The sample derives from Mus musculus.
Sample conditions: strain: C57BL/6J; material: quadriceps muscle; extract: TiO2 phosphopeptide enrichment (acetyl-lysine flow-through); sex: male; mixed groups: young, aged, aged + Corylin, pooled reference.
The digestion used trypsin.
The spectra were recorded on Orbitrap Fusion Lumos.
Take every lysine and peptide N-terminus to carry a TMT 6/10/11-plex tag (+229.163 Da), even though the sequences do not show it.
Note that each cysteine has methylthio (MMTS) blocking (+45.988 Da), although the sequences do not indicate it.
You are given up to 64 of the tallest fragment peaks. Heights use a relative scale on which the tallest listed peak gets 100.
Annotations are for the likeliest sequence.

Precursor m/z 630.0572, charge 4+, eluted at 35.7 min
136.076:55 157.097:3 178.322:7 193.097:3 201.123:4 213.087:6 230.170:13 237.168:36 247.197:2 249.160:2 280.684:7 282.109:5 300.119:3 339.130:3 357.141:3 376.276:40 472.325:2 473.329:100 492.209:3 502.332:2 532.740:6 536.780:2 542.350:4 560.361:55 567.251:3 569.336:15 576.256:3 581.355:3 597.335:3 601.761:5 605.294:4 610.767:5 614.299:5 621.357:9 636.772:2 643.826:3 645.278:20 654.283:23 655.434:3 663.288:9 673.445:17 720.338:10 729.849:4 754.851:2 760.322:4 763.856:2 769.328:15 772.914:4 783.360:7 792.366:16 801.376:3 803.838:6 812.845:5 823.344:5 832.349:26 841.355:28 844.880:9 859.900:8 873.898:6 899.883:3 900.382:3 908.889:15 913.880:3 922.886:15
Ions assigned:
y1 +K	376.276
y2 +P	473.329
y2^2+	237.168
y3 +S	560.361
y3^2+	280.684
y4 +L	673.445
b7^2+	532.740
b8^2+ +S	576.256
b10^2+ +SS	663.288
b12^2+ +PD	769.328
b13^2+ +S	812.845
b14^2+ +G	841.355
b15^2+ +Y	922.886
y3-18	542.350
y4-18	655.434
b3-98	569.336
b8-18^2+	567.251
b9-18^2+	610.767
b10-98^2+	614.299
b10-18^2+	654.283
b12-98^2+	720.338
b12-18^2+	760.322
b13-98^2+	763.856
b13-18^2+	803.838
b14-98^2+	792.366
b14-18^2+	832.349
b15-98^2+	873.898
b15-18^2+	913.880
int(LS)	201.123
int(PD)	213.087
int(SPD-18)	282.109
int(SPD)	300.119
int(PDSG)	357.141
immonium Y	136.076
tag ion	230.170
ID: NRS(+79.97)PNGESSSPDSGYLSPK (95%)
Formula: C97[13C]8H168N27[15N]2O40P; Intensity explained: 79%; Protein match: Palladin (Palld, Q9ET54); Taxon: Mus musculus; Observed mass: 2516.200 Da